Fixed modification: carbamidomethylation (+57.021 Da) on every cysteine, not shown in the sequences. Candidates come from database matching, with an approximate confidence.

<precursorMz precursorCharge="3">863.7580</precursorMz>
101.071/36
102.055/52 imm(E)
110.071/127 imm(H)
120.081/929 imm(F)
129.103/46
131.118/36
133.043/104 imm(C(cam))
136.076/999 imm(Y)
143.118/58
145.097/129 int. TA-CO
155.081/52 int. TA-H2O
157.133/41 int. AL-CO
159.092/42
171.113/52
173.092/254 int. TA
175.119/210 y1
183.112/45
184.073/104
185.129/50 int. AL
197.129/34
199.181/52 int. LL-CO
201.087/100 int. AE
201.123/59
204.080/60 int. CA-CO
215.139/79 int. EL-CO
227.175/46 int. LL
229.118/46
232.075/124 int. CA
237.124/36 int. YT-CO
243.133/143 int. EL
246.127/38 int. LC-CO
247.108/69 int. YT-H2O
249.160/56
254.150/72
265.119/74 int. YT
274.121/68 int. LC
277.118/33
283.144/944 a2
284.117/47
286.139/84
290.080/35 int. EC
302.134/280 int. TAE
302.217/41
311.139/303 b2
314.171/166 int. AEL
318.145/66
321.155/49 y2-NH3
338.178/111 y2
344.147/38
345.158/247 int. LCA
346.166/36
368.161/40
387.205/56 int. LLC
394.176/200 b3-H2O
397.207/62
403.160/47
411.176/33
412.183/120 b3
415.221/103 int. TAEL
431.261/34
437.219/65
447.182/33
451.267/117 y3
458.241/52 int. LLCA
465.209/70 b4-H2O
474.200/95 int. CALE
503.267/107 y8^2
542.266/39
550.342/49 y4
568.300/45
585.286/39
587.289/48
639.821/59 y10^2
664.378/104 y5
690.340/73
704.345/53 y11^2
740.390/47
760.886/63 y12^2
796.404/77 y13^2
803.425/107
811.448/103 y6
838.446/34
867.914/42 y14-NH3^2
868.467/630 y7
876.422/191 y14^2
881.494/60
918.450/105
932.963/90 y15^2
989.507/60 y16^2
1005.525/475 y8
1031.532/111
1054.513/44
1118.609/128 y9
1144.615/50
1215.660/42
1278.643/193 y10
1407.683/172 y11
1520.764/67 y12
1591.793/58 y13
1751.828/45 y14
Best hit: FYTAELLCALECLHGFNVIYR (very strong)
Mods: only the fixed ones
Molecular formula: C119H177N29O32S2
Theoretical neutral mass: 2588.2556 Da
Precursor mass error: -1.3 ppm
Bonds covered: 18 of 20
From protein: non-specific serine/threonine protein kinase (stk-50, Q7RVX6)
Residues: 397-417
Species: Neurospora crassa
Neutral mass: 2588.252 Da

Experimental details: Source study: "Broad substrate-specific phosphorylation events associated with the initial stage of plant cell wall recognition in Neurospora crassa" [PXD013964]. Taxonomy: Neurospora crassa. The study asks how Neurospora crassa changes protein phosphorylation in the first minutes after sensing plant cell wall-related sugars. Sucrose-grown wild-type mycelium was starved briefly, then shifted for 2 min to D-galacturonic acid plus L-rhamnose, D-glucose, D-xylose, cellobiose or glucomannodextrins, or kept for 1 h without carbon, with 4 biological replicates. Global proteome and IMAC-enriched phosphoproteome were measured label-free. Conditions of this sample: strain: FGSC 2489; genotype: wild type; medium: Vogel's salts, pre-grown on 2% sucrose; treatment: glucomannodextrins; dose: 2 mM; time: 2 minute. Protease for the digest: trypsin. What were the spectra measured on? Q Exactive.